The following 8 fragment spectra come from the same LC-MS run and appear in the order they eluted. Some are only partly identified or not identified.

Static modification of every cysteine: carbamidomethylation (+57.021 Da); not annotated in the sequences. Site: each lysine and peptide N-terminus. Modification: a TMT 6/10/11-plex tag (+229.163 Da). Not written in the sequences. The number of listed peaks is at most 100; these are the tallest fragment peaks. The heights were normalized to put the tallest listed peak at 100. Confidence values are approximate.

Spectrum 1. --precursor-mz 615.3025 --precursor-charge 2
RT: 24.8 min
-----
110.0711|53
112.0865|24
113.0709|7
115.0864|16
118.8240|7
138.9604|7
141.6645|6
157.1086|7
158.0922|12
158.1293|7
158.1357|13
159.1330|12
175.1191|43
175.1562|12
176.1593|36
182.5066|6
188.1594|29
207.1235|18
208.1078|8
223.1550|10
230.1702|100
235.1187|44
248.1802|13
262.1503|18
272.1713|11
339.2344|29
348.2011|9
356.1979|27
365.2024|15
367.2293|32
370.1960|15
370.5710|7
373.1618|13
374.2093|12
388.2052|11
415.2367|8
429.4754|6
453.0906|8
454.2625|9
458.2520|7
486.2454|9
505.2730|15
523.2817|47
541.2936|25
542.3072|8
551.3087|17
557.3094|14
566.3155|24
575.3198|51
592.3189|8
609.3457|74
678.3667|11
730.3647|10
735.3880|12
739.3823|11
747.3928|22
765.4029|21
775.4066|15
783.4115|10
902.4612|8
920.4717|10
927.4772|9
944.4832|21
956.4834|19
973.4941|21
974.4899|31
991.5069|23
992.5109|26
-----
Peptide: HSS[+79.9663]PHISR (0.90); else HSSPHIS[+79.9663]R (0.05)
The fragments leave the site open.
Bond coverage: 5 of 7
Peaks accounted for (first sequence): 110.0711 [Imm-H], 112.0865 [Imm-R-NH3], 157.1086 [y1-H2O], 158.0922 [y1-NH3], 175.1191 [y1], 230.1702 [whole tag], 262.1503 [y2], 339.2344 [a1], 348.2011 [int PHI], 367.2293 [b1], 454.2625 [b2], 523.2817 [b3-H3PO4], 566.3155 [precursor-H3PO4^2], 592.3189 [y5-NH3], 609.3457 [y5], 678.3667 [y6-H3PO4], 765.4029 [y7-H3PO4]

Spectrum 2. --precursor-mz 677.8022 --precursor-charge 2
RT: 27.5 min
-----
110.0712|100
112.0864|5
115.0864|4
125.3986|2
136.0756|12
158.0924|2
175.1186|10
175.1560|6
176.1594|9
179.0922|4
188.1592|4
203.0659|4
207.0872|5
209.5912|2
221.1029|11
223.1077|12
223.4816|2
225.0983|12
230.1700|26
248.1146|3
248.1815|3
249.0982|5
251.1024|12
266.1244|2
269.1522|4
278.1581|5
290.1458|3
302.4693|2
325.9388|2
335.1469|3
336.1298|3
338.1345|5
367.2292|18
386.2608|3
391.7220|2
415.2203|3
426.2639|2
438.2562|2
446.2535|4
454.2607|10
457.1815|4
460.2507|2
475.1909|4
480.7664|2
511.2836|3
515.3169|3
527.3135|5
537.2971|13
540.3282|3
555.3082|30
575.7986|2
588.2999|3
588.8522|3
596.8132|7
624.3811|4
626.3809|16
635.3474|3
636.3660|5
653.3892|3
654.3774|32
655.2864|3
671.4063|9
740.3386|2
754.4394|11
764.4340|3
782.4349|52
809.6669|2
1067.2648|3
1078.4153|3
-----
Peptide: HSTVQHSYS[+79.9663] (0.70); else HSTVQHS[+79.9663]YS (0.25)
The fragments leave the site open.
Peaks accounted for (first sequence): 110.0712 [Imm-H], 136.0756 [Imm-Y], 207.0872 [int HS-H2O], 225.0983 [int HS], 230.1700 [whole tag], 251.1024 [y2-H3PO4], 266.1244 [int QH], 338.1345 [y3-H3PO4], 367.2292 [b1], 391.7220 [b5^2], 426.2639 [a2], 454.2607 [b2], 460.2507 [b6^2], 475.1909 [y4-H3PO4], 527.3135 [a3], 537.2971 [b3-H2O], 555.3082 [b3], 626.3809 [a4], 636.3660 [b4-H2O], 654.3774 [b4], 754.4394 [a5], 782.4349 [b5]

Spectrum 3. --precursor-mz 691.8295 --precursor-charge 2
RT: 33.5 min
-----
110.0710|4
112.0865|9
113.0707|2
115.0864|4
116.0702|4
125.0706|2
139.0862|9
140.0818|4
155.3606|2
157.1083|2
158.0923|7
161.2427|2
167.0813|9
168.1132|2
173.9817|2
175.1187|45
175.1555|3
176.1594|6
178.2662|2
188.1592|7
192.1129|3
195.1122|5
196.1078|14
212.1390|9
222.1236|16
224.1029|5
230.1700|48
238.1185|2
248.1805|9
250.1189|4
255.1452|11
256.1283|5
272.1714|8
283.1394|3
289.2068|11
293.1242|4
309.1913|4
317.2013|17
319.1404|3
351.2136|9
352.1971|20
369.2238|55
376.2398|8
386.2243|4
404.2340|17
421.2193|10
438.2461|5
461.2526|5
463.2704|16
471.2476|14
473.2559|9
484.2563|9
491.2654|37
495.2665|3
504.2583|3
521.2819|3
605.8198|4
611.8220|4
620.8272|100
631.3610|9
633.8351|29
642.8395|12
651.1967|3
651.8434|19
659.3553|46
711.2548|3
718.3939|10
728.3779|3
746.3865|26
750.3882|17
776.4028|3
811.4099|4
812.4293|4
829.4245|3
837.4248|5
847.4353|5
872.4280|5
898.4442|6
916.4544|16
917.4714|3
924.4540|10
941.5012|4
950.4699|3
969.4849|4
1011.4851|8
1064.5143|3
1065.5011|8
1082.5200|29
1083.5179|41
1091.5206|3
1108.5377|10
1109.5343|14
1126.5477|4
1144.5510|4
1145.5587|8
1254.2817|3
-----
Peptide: SSSPASTS[+79.9663]PPR (0.99)
Bond coverage: 9 of 10
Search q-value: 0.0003
Peaks accounted for: 112.0865 [Imm-R-NH3], 157.1083 [y1-H2O], 158.0923 [y1-NH3], 175.1187 [y1], 230.1700 [whole tag], 238.1185 [int SPA-H2O], 255.1452 [y2-NH3], 256.1283 [int SPA], 272.1714 [y2], 289.2068 [a1], 317.2013 [b1], 319.1404 [y5^2], 351.2136 [y3-H2O], 352.1971 [y3-NH3], 369.2238 [y3], 376.2398 [a2], 386.2243 [b2-H2O], 404.2340 [b2], 438.2461 [y4-H3PO4], 463.2704 [a3], 473.2559 [b3-H2O], 491.2654 [b3], 631.3610 [a5], 642.8395 [precursor-H3PO4^2], 659.3553 [b5], 718.3939 [a6], 728.3779 [b6-H2O], 746.3865 [b6], 829.4245 [b7-H2O], 847.4353 [b7], 916.4544 [b8-H3PO4]

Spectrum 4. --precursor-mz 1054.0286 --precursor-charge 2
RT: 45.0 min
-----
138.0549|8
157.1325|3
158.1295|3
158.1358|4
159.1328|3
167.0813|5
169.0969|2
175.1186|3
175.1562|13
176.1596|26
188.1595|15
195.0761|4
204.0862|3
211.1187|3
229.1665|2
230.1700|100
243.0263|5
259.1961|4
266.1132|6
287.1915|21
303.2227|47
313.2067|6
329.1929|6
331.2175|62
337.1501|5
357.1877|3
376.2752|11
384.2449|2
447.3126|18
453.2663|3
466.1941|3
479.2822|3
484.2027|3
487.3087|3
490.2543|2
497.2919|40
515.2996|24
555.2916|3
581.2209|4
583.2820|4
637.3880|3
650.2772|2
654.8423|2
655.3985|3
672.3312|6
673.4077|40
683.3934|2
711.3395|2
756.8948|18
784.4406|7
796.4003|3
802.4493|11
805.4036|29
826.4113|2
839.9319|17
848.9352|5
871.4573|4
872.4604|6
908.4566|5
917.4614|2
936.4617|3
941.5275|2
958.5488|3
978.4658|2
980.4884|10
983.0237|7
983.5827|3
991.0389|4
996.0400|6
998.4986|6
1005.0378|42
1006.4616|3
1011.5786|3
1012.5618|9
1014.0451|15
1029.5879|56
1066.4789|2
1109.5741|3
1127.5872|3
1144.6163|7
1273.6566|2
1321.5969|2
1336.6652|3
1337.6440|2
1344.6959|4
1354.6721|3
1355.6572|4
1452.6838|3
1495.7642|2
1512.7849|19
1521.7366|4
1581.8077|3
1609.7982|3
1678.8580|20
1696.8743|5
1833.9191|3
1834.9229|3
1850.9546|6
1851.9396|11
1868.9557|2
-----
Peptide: TPS[+79.9663]PAAEDAREPEAK (0.98)
Bond coverage: 11 of 14
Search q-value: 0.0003
Peaks accounted for: 169.0969 [int PA], 230.1700 [whole tag], 303.2227 [a1], 331.2175 [b1], 357.1877 [int ARE], 376.2752 [y1], 447.3126 [y2], 484.2027 [int PAAED], 497.2919 [b3-H3PO4], 515.2996 [y7^2], 655.3985 [y4-H2O], 673.4077 [y4], 756.8948 [y12^2], 784.4406 [y5-H2O], 802.4493 [y5], 839.9319 [y14-H3PO4^2], 941.5275 [y6-NH3], 958.5488 [y6], 980.4884 [b8-H3PO4], 1005.0378 [precursor-H3PO4^2], 1011.5786 [y7-H2O], 1012.5618 [y7-NH3], 1029.5879 [y7], 1127.5872 [y8-NH3], 1144.6163 [y8], 1273.6566 [y9], 1336.6652 [b11-H3PO4], 1344.6959 [y10], 1495.7642 [y12-NH3], 1512.7849 [y12], 1581.8077 [y13-H3PO4], 1678.8580 [y14-H3PO4]

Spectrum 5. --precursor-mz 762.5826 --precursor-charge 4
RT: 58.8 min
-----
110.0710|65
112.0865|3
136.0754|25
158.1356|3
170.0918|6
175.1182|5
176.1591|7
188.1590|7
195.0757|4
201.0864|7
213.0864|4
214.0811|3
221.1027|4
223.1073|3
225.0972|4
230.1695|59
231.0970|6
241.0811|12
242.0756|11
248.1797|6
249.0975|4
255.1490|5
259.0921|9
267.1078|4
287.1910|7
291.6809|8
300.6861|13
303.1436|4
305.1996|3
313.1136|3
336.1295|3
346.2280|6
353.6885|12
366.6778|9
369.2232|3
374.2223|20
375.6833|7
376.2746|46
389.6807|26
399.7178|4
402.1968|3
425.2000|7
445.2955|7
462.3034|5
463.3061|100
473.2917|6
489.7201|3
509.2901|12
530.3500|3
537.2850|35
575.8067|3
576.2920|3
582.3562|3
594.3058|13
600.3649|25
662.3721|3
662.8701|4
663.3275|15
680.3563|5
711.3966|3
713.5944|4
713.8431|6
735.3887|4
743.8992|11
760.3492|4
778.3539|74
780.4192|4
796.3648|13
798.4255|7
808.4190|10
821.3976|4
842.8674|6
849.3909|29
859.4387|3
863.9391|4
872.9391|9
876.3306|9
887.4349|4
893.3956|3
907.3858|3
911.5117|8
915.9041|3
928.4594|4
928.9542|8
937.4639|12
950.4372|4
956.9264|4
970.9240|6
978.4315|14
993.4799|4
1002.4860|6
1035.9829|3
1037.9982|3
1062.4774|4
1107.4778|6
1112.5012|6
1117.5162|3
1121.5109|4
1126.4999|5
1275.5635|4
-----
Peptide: GSYGS[+79.9663]DAEEEEYRQQLS[+79.9663]EHSK (0.99)
Bond coverage: 8 of 20
Peaks accounted for: 110.0710 [Imm-H], 112.0865 [Imm-R-NH3], 136.0754 [Imm-Y], 201.0864 [int AE], 225.0972 [int HS], 230.1695 [whole tag], 231.0970 [int EE-CO], 241.0811 [int EE-H2O], 249.0975 [int EH-H2O], 259.0921 [int EE], 267.1078 [int EH], 287.1910 [b1], 291.6809 [y3-H2O^2], 300.6861 [y3^2], 346.2280 [a2], 374.2223 [b2], 376.2746 [y1], 399.7178 [y5-H3PO4^2], 445.2955 [y2-H2O], 463.3061 [y2], 509.2901 [a3], 537.2850 [b3], 576.2920 [b4-H2O], 582.3562 [y3-H2O], 594.3058 [b4], 600.3649 [y3], 662.3721 [y9-H3PO4^2], 662.8701 [y9-H3PO4^2 13C], 663.3275 [b5-H3PO4], 711.3966 [y4-H2O], 743.8992 [y10-H3PO4^2], 778.3539 [b6-H3PO4], 798.4255 [y5-H3PO4], 808.4190 [y11-H3PO4^2], 842.8674 [b13-H3PO4^2], 849.3909 [b7-H3PO4], 872.9391 [y12-H3PO4^2], 876.3306 [b6], 911.5117 [y6-H3PO4], 937.4639 [y13-H3PO4^2], 970.9240 [b15-H3PO4^2], 978.4315 [b8-H3PO4], 1107.4778 [b9-H3PO4]

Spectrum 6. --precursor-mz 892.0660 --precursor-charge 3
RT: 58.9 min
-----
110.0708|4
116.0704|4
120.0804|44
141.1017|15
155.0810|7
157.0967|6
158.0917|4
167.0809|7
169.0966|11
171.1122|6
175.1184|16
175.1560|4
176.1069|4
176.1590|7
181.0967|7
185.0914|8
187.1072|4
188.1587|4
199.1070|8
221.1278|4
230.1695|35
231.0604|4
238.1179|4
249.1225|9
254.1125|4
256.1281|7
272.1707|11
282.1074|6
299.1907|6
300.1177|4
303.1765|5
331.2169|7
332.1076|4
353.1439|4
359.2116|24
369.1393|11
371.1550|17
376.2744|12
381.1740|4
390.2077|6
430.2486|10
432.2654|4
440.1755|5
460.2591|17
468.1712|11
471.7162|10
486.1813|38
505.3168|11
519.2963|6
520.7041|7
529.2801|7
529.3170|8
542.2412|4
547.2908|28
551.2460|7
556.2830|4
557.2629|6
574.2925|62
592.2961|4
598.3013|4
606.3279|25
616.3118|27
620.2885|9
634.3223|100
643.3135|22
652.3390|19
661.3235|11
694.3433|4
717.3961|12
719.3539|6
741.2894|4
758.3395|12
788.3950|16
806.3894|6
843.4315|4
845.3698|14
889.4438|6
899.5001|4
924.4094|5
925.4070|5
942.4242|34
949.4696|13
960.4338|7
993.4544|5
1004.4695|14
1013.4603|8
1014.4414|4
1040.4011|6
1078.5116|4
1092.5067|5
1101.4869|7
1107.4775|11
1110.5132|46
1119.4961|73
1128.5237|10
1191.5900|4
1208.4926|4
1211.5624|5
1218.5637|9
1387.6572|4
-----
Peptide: ETSSPGTDDVFTPAPSDS[+79.9663]PSSQR (0.99)
Bond coverage: 16 of 22
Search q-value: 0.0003
Peaks accounted for: 120.0804 [Imm-F], 141.1017 [int PA-CO], 155.0810 [int PG], 157.0967 [int SP-CO], 158.0917 [y1-NH3], 167.0809 [int SP-H2O], 169.0966 [int PA], 171.1122 [int TP-CO], 175.1184 [y1], 181.0967 [int TP-H2O], 185.0914 [int SP], 199.1070 [int TP], 221.1278 [int FT-CO], 230.1695 [whole tag], 231.0604 [int DD], 238.1179 [int PGT-H2O], 249.1225 [int FT], 256.1281 [int PGT], 282.1074 [int PSD-H2O], 300.1177 [int PSD], 303.1765 [y2], 331.2169 [a1], 332.1076 [int TDD], 359.2116 [b1], 371.1550 [int PGTD], 390.2077 [y3], 432.2654 [a2], 460.2591 [b2], 471.7162 [y9-H3PO4^2], 486.1813 [int PGTDD], 519.2963 [a3], 520.7041 [y9^2], 529.2801 [b3-H2O], 547.2908 [b3], 556.2830 [y5-H2O], 557.2629 [y5-NH3], 574.2925 [y5], 606.3279 [a4], 616.3118 [b4-H2O], 634.3223 [b4], 643.3135 [y6-H3PO4], 741.2894 [y6], 758.3395 [y7-H3PO4], 788.3950 [b6], 845.3698 [y8-H3PO4], 889.4438 [b7], 942.4242 [y9-H3PO4], 1004.4695 [b8], 1013.4603 [y10-H3PO4], 1040.4011 [y9], 1101.4869 [b9-H2O], 1110.5132 [y11-H3PO4], 1119.4961 [b9], 1208.4926 [y11], 1211.5624 [y12-H3PO4], 1218.5637 [b10]

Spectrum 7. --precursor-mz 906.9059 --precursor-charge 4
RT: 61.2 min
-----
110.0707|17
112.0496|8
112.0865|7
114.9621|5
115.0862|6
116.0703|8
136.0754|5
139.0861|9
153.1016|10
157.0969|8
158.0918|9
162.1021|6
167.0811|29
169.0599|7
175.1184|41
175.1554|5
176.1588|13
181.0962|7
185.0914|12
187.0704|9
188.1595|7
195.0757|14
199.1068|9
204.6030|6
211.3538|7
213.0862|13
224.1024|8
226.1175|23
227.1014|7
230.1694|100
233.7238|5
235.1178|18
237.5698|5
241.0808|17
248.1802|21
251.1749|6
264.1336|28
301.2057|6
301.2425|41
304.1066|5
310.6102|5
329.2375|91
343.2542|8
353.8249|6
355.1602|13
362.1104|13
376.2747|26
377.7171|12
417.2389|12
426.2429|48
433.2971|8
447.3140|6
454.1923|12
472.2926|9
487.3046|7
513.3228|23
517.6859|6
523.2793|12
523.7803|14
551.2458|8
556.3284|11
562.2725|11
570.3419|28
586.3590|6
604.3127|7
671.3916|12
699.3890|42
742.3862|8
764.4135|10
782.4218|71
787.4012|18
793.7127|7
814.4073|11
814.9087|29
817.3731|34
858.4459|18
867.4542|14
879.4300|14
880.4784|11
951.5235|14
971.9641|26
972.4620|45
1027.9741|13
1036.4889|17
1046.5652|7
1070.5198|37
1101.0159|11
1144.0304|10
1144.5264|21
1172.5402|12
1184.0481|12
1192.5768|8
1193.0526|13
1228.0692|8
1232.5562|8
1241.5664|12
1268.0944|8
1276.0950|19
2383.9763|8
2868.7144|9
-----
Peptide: VPSGET[+79.9663]PPS[+79.9663]PSQEGEEGSGLSRPGEAGLGGQER (0.85)
Bond coverage: 13 of 32
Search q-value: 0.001
Peaks accounted for: 112.0865 [Imm-R-NH3], 158.0918 [y1-NH3], 175.1184 [y1], 230.1694 [whole tag], 301.2425 [a1], 329.2375 [b1], 355.1602 [int PGEA], 362.1104 [int PPS[+79.9663]], 513.3228 [b3], 570.3419 [b4], 671.3916 [a5], 699.3890 [b5], 742.3862 [y15^2], 782.4218 [b6-H3PO4], 787.4012 [y8], 814.4073 [y17^2], 971.9641 [y20^2], 972.4620 [y20^2 13C], 1027.9741 [y21-NH3^2], 1036.4889 [y21^2], 1070.5198 [y11], 1144.0304 [y23^2], 1144.5264 [y23^2 13C], 1184.0481 [y24-NH3^2], 1192.5768 [y24^2]

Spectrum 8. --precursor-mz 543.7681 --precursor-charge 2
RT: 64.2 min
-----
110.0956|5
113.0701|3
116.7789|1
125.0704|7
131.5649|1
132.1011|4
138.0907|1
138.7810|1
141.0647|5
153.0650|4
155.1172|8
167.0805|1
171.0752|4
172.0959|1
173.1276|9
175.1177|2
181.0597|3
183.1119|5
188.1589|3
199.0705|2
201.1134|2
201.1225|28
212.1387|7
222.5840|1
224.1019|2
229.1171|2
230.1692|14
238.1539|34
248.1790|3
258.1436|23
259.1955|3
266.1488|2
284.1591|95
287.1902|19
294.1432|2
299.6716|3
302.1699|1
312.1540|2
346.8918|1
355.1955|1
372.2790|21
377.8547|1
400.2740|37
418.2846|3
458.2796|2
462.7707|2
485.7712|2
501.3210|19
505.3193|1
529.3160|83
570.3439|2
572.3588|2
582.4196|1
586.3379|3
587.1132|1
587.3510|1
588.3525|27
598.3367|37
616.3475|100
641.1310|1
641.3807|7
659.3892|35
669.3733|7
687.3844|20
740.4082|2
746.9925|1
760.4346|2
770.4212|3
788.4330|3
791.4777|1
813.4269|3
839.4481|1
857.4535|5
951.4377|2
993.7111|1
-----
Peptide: GLESATS[+79.9663]L (0.98)
Bond coverage: 7 of 7
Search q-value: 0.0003
Peaks accounted for: 132.1011 [y1], 201.1225 [y2-H3PO4], 230.1692 [whole tag], 259.1955 [a1], 287.1902 [b1], 302.1699 [y3-H3PO4], 372.2790 [a2], 400.2740 [b2], 501.3210 [a3], 529.3160 [b3], 588.3525 [a4], 598.3367 [b4-H2O], 616.3475 [b4], 659.3892 [a5], 669.3733 [b5-H2O], 687.3844 [b5], 760.4346 [a6], 770.4212 [b6-H2O], 788.4330 [b6], 857.4535 [b7-H3PO4]

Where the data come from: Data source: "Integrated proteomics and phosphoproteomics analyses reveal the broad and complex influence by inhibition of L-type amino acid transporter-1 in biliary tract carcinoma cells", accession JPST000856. Sample: Homo sapiens. Experimental condition: strain: KKU-213; material: biliary tract cancer cells; extract: IMAC phosphopeptide enrichment. The protease here was trypsin. Instrument of acquisition: Q Exactive.